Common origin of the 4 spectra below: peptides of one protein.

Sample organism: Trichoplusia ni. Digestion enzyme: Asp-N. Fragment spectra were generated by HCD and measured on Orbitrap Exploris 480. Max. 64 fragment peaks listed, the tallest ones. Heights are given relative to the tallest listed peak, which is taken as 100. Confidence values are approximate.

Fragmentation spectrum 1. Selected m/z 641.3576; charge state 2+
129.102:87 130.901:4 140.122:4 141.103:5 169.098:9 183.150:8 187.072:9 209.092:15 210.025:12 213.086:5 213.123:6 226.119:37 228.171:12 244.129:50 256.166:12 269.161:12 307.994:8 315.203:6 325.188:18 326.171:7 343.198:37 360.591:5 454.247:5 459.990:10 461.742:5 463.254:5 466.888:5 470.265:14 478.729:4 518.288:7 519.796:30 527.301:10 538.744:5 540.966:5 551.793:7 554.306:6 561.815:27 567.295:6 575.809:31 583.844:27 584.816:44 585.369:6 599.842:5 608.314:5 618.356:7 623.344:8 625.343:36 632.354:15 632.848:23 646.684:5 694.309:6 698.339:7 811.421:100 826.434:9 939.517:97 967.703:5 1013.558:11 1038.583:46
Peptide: DKVKWAREHL
Confidence: 0.99
Identified fragments:
269.161	y2
554.306	y4
625.343	y5
811.421	y6
939.517	y7
470.265	y7^2+
1038.583	y8
519.796	y8^2+
583.844	y9^2+
244.129	b2
343.198	b3
1013.558	b8
575.809	b9^2+
608.314	y5-NH3
226.119	b2-H2O
325.188	b3-H2O
326.171	b3-NH3
567.295	b9-NH3^2+
315.203	a3
632.354	parent-H2O^2+
632.848	parent-NH3^2+
228.171	internal KV

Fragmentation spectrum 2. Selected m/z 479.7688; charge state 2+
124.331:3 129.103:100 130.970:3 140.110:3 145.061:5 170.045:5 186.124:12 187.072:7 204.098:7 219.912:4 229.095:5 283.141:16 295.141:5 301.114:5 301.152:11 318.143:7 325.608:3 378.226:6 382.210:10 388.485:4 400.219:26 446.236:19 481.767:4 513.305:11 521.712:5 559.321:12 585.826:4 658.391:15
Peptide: DGKVIKNNA
Confidence: 0.99
Identified fragments:
204.098	y2
318.143	y3
446.236	y4
559.321	y5
658.391	y6
301.152	b3
400.219	b4
513.305	b5
378.226	b7^2+
187.072	y2-NH3
301.114	y3-NH3
283.141	b3-H2O
382.210	b4-H2O
145.061	a2
186.124	internal GK
229.095	internal NN

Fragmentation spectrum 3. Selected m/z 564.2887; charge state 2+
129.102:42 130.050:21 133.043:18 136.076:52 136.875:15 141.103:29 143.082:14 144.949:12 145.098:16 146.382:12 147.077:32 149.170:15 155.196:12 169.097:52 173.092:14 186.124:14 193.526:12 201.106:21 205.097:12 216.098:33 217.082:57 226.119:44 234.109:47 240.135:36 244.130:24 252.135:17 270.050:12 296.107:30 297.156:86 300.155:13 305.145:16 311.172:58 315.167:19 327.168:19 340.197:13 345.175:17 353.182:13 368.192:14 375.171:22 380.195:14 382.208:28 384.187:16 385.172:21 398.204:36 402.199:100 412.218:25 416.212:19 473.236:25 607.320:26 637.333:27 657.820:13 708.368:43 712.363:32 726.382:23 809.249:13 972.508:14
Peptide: AATATPAAAPAQS
Confidence: 0.99
Identified fragments:
234.109	y2
305.145	y3
402.199	y4
473.236	y5
712.363	y8
143.082	b2
244.130	b3
315.167	b4
416.212	b5
726.382	b9
216.098	y2-H2O
217.082	y2-NH3
384.187	y4-H2O
385.172	y4-NH3
226.119	b3-H2O
297.156	b4-H2O
398.204	b5-H2O
637.333	b8-H2O
708.368	b9-H2O
141.103	internal PA-CO
145.098	internal AT-CO
169.097	internal PA
173.092	internal AT
240.135	internal PAA
311.172	internal PAAA
345.175	internal ATAT
368.192	internal APAQ

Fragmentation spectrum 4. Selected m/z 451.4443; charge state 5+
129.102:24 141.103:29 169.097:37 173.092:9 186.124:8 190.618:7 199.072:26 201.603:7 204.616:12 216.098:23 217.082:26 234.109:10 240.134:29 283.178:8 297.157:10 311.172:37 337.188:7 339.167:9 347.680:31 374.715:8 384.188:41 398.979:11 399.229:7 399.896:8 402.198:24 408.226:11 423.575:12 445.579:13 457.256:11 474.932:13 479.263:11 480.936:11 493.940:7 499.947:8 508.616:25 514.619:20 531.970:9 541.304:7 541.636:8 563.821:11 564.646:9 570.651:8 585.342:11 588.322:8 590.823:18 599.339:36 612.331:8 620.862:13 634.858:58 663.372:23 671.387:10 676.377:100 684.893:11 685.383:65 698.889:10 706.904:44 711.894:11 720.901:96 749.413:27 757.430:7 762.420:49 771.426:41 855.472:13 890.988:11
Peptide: KKDRIREEAAATATPAAAPAQS
Confidence: 0.99
Identified fragments:
234.109	y2
402.198	y4
129.102	b2^2+
563.821	b9^2+
599.339	b10^2+
399.896	b10^3+
634.858	b11^2+
423.575	b11^3+
685.383	b12^2+
457.256	b12^3+
720.901	b13^2+
480.936	b13^3+
771.426	b14^2+
514.619	b14^3+
855.472	b16^2+
570.651	b16^3+
890.988	b17^2+
216.098	y2-H2O
217.082	y2-NH3
384.188	y4-H2O
590.823	b10-NH3^2+
676.377	b12-H2O^2+
711.894	b13-H2O^2+
762.420	b14-H2O^2+
141.103	internal PA-CO
169.097	internal PA
173.092	internal AT
240.134	internal PAA
297.157	internal PAQ
311.172	internal PAAA
408.226	internal PAAAP
479.263	internal PAAAPA

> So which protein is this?
60S ribosomal protein L3 (LOC113506956, A0A7E5WYP5).

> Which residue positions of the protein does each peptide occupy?
DKVKWAREHL (192-201), DGKVIKNNA (295-303), KKDRIREEAAATATPAAAPAQS (393-414), AATATPAAAPAQS (402-414).

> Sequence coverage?
Sequence coverage is 10% (41 of 414 residues).